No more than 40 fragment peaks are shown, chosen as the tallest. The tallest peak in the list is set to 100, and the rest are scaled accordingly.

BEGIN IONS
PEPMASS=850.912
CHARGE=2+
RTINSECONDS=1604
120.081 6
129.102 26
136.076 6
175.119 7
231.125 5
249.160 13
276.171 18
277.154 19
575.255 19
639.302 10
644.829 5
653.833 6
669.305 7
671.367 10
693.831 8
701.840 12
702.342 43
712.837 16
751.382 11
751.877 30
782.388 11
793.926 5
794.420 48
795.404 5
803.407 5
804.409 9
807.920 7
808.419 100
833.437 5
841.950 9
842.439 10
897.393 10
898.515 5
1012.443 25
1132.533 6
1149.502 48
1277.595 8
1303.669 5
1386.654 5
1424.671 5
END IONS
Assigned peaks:
y1	175.119
y5	669.305
y6	782.388
y8	1012.443
y9	1149.502
y9(2+)	575.255
y10	1277.595
y10(2+)	639.302
y11	1424.671
y11(2+)	712.837
b2	277.154
b6	804.409
b5-H2O	671.367
a2	249.160
imm(F)	120.081
imm(Y)	136.076
Assignment: IYFKHDDISMFER (confidence 99%)
Modifications: none | Elemental formula: C78H113N19O22S | Intensity explained: 36% | Bond coverage: 8 of 12 | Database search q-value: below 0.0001 | From protein: UPF0288 protein MMP0154 (MMP0154, Q6M0W4) | Taxon: Methanococcus maripaludis | Residues the ladder does not order: I1-Y2, S9-E12

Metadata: Species listed for the study: Nitratidesulfovibrio vulgaris str. Hildenborough and Methanococcus maripaludis S2. Recorded for this sample: treatment: monoculture; material: whole cells; medium: CCMA medium, anaerobic, 37 °C; time: stationary phase. Enzyme: trypsin. The instrument in this experiment was Orbitrap Exploris 480; ions were fragmented by HCD.